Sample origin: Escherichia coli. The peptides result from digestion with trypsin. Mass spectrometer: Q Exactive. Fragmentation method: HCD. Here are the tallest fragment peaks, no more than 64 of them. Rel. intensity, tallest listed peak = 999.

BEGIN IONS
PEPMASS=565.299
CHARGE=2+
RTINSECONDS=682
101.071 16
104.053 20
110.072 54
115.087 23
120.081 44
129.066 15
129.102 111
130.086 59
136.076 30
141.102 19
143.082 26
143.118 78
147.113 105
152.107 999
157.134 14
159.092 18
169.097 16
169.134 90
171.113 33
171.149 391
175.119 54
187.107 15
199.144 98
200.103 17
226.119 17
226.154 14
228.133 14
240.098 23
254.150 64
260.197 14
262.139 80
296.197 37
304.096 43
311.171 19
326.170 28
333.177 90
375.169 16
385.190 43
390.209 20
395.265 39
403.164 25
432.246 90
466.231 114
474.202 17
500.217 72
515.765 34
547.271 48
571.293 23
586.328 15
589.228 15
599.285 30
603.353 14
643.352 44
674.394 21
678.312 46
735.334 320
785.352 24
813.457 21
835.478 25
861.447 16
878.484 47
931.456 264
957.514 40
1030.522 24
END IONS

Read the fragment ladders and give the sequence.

In neutral form, the 2+ precursor at m/z 565.299 has a mass of 1128.583 Da.

y ions in order from the C-terminus, measured from water plus a proton (19.018):
y1 147.113: +128.095 = K
y2 262.139: +115.026 = D
y3 333.177: +71.038 = A
y4 432.246: +99.069 = V
y5 547.271: +115.025 = D
y6 678.312: +131.041 = M
y7 735.334: +57.022 = G
y(n) 931.456: +196.122 = tentatively P + V, order unknown
y(n) 1030.522: +99.066 = V
Step from the final y ion to the whole peptide (MH+): 99.07 = V

b series, N-terminal residue first, counted from a proton (1.007):
b2 199.144: +198.137 = possibly V + V
b(n) 395.265: +196.121 = tentatively P + V, order unknown

That gives VV{196.121}GMDVADK; these steps do not settle the rest.

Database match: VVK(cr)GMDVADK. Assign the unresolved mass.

- K(cr): calculated 196.121, observed 196.121
The peptide's calculated mass is 1128.585 Da.

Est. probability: 0.99
Annotated peaks: 104.053 imm. M, 129.102 y1-H2O, 130.086 y1-NH3, 143.118 internal-VA-CO, 147.113 y1, 171.113 internal-VA, 171.149 a2, 199.144 b2, 226.154 internal-K(cr)G-CO, 254.150 internal-K(cr)G, 262.139 y2, 296.197 internal-VK(cr), 304.096 internal-GMD, 333.177 y3, 385.190 internal-K(cr)GM, 390.209 b7-H2O 2+, 395.265 b3, 403.164 internal-GMDV, 432.246 y4, 466.231 y8 2+, 500.217 internal-K(cr)GMD, 515.765 y9 2+, 547.271 y5, 678.312 y6, 735.334 y7, 931.456 y8, 1030.522 y9